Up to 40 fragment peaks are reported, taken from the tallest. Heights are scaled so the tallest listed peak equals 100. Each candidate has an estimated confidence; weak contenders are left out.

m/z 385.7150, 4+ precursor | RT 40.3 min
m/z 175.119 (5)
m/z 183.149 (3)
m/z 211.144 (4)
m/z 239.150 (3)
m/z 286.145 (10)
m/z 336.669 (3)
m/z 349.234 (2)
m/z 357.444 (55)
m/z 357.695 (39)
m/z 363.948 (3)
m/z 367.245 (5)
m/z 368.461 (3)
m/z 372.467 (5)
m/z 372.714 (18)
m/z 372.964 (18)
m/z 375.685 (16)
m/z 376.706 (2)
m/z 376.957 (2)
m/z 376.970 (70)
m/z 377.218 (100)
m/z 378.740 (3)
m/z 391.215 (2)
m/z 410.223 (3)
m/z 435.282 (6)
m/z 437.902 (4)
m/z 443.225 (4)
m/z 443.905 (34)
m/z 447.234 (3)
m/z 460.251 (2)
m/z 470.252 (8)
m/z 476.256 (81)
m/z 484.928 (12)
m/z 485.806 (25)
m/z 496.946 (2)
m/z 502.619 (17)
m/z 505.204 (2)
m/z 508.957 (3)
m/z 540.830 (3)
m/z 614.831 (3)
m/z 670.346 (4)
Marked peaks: nothing assigned
Leading candidate: unassigned
Precursor neutral mass: 1538.831 Da

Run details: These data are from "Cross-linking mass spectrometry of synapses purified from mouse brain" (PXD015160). The biological source of the sample is Mus musculus. Recorded for this sample: material: hippocampal synaptosomes; treatment: DSSO cross-linking. The sample was digested using trypsin. The spectra come from LTQ Orbitrap, and fragmentation was by CID.